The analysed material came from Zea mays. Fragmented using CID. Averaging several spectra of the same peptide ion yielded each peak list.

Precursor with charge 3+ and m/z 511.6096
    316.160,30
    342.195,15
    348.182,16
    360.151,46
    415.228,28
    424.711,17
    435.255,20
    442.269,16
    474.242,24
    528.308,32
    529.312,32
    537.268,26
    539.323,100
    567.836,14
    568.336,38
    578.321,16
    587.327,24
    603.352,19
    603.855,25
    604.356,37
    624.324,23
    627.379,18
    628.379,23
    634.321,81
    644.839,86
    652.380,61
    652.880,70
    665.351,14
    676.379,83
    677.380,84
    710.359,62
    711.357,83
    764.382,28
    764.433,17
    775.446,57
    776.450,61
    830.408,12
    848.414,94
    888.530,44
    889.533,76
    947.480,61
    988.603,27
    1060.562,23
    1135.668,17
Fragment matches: 348.182 = y3, 624.324 = y5, 711.357 = y6, 848.414 = y7, 424.711 = y7 2+, 947.480 = y8, 474.242 = y8 2+, 1060.562 = y9, 587.327 = y10 2+, 644.839 = y11 2+, 710.359 = y12 2+, 360.151 = b3, 830.408 = y7-H2O, 578.321 = y10-H2O 2+, 342.195 = internal DLI
Candidates, best first:
* LMDLIVHSLYSNK, 99%
Modifications: none | Calculated monoisotopic mass: 1531.8069 Da | Matched intensity: 34% | Order not shown by the fragments: L9-Y10, S11-K13